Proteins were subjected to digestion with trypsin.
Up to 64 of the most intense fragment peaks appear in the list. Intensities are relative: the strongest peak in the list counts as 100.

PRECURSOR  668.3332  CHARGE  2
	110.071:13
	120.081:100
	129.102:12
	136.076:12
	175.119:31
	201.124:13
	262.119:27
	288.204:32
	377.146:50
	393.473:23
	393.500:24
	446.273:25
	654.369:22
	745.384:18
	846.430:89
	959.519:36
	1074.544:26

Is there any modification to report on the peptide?
No, there is none to report.

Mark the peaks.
{"y1": 175.119, "y2": 288.204, "y6": 745.384, "y7": 846.430, "y8": 959.519, "y9": 1074.544, "b2": 262.119, "b3": 377.146, "imm. F": 120.081}

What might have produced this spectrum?
FNDITQEAELR
Est. probability: 99%